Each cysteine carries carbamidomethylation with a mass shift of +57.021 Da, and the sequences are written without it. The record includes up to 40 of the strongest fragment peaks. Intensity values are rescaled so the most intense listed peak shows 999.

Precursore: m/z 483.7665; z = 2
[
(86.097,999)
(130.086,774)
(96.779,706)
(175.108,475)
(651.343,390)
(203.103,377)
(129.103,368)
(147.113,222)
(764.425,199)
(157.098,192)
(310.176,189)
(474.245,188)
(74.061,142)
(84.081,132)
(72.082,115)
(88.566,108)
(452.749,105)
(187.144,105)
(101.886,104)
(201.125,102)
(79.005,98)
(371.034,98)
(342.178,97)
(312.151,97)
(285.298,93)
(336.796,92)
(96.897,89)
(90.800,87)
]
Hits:
- TTINQVYK [99%]
Mods: none
Calculated monoisotopic mass: 965.5182 Da
Cleavages seen: 4 of 7
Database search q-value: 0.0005
Protein match: Asparagine--tRNA ligase (asnS, P39772)
Location: 3-10
Fragment matches:
[
(86.097,999) "imm(L/I)"
(130.086,774) "y1-NH3"
(96.779,706) "?"
(175.108,475) "a2"
(651.343,390) "y5"
(203.103,377) "b2"
(129.103,368) "y1-H2O"
(147.113,222) "y1"
(764.425,199) "y6"
(157.098,192) "?"
(310.176,189) "y2"
(474.245,188) "?"
(74.061,142) "a1"
(84.081,132) "imm(K-NH3)"
(72.082,115) "imm(V)"
(88.566,108) "?"
(452.749,105) "?"
(187.144,105) "?"
(101.886,104) "?"
(201.125,102) "?"
(79.005,98) "?"
(371.034,98) "?"
(342.178,97) "int. NQV"
(312.151,97) "?"
(285.298,93) "?"
(336.796,92) "?"
(96.897,89) "?"
(90.800,87) "?"
]

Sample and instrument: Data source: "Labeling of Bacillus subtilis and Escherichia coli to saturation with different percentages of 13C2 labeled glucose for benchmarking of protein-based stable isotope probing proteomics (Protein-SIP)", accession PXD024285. The study's record names Escherichia coli and Bacillus subtilis subsp. subtilis 6051-HGW. Sample conditions: strain: ATCC 6051; material: cells; medium: Bacillus minimal medium with glucose; treatment: glucose-2-13C labeling; dose: 0% 13C2 glucose (natural abundance). Peptides were generated by digestion with trypsin. Fragment spectra were generated by HCD and measured on Q Exactive Plus.